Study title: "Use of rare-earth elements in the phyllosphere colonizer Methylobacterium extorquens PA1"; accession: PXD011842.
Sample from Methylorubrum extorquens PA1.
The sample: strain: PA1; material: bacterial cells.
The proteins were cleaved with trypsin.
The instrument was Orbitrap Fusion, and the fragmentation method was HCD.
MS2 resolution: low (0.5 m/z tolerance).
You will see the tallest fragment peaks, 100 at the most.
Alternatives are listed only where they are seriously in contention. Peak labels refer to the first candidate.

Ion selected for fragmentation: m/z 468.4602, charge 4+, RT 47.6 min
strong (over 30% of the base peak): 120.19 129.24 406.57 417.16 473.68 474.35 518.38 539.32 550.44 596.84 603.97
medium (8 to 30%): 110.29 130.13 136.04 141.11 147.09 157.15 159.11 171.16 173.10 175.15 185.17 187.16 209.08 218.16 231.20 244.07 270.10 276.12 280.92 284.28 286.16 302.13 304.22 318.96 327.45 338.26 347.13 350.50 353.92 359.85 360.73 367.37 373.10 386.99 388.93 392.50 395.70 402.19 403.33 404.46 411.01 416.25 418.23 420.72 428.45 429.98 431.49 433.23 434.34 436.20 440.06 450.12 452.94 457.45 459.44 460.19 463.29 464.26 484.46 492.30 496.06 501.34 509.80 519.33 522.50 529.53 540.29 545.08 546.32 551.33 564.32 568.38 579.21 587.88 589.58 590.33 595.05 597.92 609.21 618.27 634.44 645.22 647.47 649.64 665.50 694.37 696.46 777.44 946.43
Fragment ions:
175.15: y1
304.22: y2
417.16: y3
518.38: y4
665.50: y5
463.29: y7 2+
946.43: b7
473.68: b7 2+
539.32: b8 2+
603.97: b9 2+
120.19: Imm-F
136.04: Imm-Y
418.23: y3 M+1
519.33: y4 M+1
Sequence: HYRDMQDMEFTIER (prob. 99%)
Modifications: none; Precursor error: -1.1 ppm; Matched intensity: 29%; Cleavages seen: 7 of 13; Precursor neutral mass: 1869.812 Da; Order taken from the database: H1-D7